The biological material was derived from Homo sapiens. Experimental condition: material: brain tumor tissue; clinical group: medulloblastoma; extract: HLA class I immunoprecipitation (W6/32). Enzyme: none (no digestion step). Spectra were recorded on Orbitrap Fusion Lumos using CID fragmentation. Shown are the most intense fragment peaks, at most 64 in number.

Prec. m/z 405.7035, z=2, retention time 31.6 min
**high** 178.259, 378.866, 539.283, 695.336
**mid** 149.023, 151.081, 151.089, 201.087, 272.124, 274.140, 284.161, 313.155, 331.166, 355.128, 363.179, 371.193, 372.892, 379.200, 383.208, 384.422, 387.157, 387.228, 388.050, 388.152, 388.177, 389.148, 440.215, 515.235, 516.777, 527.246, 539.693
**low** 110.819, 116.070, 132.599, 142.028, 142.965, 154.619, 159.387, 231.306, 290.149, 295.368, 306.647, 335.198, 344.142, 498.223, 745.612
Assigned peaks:
116.070,y1
201.087,b2
272.124,b3
284.161,y3
371.193,y4
440.215,b5
527.246,b6
539.283,y6
695.336,b8
Peptide call: AEAPASPAP
Match confidence: almost certain, 98%
Elemental formula: C35H55N9O13
Bonds covered: 5 of 8
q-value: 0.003
Order not shown by the fragments: A1-E2, P4-A5, P7-A8